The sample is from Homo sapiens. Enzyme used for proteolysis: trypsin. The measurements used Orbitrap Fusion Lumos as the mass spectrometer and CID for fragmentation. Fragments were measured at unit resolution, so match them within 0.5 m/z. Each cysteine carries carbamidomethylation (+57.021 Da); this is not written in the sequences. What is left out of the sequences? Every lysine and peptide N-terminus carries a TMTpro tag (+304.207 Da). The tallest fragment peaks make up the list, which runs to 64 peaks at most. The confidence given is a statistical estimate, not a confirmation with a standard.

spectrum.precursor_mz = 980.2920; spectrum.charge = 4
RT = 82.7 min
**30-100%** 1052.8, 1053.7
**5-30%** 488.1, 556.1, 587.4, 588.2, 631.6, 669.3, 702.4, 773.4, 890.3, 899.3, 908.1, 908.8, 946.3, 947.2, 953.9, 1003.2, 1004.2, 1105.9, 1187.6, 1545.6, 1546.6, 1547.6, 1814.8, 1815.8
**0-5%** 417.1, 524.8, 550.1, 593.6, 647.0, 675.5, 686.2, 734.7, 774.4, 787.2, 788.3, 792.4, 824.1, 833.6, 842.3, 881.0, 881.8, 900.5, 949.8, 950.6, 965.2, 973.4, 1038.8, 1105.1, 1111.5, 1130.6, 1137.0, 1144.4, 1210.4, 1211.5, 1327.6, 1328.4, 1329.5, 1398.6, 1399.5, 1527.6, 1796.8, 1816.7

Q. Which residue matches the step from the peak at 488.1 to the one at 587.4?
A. Observed 99.3, residue mass 99.1, matched to valine (V).

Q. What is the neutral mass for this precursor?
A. 3917.139 Da, i.e. (m/z − 1.00728) × 4.

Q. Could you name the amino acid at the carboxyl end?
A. R, that is, arginine.

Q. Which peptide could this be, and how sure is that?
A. VVIKEDGTQSLIIVPATPSDSGEWTVVAQNR (99%)

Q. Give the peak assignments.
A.
b14++: 1052.8
b13++: 1003.2
y6-NH3: 669.3
b11++: 890.3
y5: 587.4
y17++: 908.1
b29++: 1815.8
y4: 488.1
b17++: 1187.6
y14 isotope: 1546.6
y14++: 773.4
y14: 1545.6
y17: 1814.8
y15++: 824.1
b10++: 833.6
b6++: 647.0
y3: 417.1
y6: 686.2
b7++: 675.5
b4++: 524.8
y7: 787.2
y14-H2O: 1527.6
y8: 973.4